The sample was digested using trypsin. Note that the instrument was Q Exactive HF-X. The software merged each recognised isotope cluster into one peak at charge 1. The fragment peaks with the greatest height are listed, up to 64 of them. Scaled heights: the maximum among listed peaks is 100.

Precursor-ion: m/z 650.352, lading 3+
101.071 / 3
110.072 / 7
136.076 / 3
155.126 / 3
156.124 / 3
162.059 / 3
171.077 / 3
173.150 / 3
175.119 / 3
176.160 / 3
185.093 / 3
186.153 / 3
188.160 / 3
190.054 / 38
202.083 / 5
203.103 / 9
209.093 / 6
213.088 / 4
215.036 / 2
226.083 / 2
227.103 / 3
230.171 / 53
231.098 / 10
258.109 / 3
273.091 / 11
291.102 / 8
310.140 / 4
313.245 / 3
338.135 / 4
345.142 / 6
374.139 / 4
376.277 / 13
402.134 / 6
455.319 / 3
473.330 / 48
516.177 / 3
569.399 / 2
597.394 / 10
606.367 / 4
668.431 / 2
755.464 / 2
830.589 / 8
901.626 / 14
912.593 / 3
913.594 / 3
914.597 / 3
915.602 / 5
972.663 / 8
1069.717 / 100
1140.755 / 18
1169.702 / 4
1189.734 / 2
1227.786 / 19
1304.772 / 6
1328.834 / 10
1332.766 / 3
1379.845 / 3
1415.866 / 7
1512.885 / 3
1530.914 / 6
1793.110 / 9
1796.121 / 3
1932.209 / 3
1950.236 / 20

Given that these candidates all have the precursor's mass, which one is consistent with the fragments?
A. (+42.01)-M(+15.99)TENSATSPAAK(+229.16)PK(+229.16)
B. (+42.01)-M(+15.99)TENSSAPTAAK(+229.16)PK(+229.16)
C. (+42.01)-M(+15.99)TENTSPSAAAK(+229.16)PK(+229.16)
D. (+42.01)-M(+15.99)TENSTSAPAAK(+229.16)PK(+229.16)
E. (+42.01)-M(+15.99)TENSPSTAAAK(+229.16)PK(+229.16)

(+42.01)-M(+15.99)TENSTSAPAAK(+229.16)PK(+229.16), option D. Number of matched b and y ions: 10 for A, 9 for B, 9 for C, 12 for D and 9 for E.

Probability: 99%
Peak identities:
  376.277 y1
  473.330 y2
  830.589 y3
  901.626 y4
  972.663 y5
  1069.717 y6
  1140.755 y7
  1227.786 y8
  1328.834 y9
  1415.866 y10
  190.054 b1
  291.102 b2
  455.319 y2-H2O
  1512.885 y11-NH3
  227.103 b2-CH4SO
  273.091 b2-H2O
  402.134 b3-H2O
  516.177 b4-H2O
  162.059 a1
  202.083 internal-NS
  203.103 internal-TE-CO
  213.088 internal-TE-H2O
  231.098 internal-TE
  345.142 internal-TEN
  597.394 internal-PAAK(+229.16)
  230.171 intact tag